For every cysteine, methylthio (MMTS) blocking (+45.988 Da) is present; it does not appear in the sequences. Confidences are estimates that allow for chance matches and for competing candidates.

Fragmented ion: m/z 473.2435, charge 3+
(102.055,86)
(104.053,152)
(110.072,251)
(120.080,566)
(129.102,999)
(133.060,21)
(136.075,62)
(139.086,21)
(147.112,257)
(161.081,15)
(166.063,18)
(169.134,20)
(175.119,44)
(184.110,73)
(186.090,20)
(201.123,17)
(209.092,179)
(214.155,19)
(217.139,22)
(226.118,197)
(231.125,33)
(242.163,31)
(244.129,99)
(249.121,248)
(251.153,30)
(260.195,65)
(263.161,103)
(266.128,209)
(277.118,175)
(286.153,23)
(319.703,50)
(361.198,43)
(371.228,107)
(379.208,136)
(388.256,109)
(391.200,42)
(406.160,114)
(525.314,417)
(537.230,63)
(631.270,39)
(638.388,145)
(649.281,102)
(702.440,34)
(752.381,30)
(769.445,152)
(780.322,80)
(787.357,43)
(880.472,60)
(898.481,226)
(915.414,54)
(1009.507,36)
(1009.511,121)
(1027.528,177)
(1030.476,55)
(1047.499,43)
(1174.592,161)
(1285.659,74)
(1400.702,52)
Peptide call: DKFEEMIHQIK 99%
Formula: C63H100N16O19S | Error: +1.1 ppm | Matched intensity: 82% | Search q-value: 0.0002 | Neutral mass: 1416.709 Da | Order taken from the database: D1-K2
Labelled peaks:
* 129.102 = y1-H2O
* 120.080 = immonium F
* 525.314 = y4
* 147.112 = y1
* 110.072 = immonium H
* 249.121 = int FE-CO
* 898.481 = y7
* 226.118 = b2-H2O
* 1027.528 = y8
* 277.118 = int FE
* 1174.592 = y9
* 104.053 = immonium M
* 769.445 = y6
* 638.388 = y5
* 379.208 = int IHQ
* 1009.511 = y8-H2O
* 406.160 = int FEE
* 388.256 = y3
* 371.228 = y3-NH3
* 263.161 = y4++
* 649.281 = b5
* 244.129 = b2
* 102.055 = immonium E
* 780.322 = b6
* 1285.659 = y10-NH3
* 260.195 = y2
* 880.472 = y7-H2O
* 1030.476 = b8
* 319.703 = y5++
* 391.200 = b3
* 631.270 = b5-H2O

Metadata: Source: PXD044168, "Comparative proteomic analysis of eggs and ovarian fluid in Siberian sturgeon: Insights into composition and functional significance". organism=Acipenser baerii. The enzyme used for digestion was trypsin. The instrument used was Orbitrap Exploris 480.